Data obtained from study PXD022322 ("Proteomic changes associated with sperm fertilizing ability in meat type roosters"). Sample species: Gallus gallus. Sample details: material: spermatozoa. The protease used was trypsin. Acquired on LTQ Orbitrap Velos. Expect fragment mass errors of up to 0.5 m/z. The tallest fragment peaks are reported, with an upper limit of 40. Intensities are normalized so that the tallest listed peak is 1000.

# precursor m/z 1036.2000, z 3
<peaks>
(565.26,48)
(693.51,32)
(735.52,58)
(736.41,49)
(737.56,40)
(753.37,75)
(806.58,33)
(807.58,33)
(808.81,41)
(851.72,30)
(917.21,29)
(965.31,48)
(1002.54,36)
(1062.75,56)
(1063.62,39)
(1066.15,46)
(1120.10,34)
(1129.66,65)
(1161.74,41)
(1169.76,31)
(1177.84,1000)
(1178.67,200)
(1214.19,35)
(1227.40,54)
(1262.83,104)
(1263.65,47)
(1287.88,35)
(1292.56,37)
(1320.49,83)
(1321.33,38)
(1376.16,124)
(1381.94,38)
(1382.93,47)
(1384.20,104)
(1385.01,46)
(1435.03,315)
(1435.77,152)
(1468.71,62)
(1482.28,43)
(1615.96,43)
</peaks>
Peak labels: y(6) 693.51, b(7) 753.37, y(7) 806.58, y(14)++ 808.81, y(9) 1062.75, y(9) isotope 1063.62, y(10) 1161.74, y(21)++ 1177.84, y(22)++ 1227.40, y(23)++ or b(23)-H2O++ 1262.83, y(24)++ 1320.49, y(25)-NH3++ 1376.16, y(25)++ 1384.20, y(26)++ 1435.03, y(13) 1468.71, y(14) 1615.96
Interpretation: THTQDAVPLTLGQEFSGYVQQIKYGVAR
Confidence: 99%
Formula: C139H216N38O43
Calculated mass: 3105.5883 Da
Matched intensity: 64%
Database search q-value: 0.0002
Protein: Fumarate hydratase, mitochondrial (FH, A0A8V0Y9B0)
Location: 231-258
Protein's organism: Gallus gallus
Precursor neutral mass: 3105.578 Da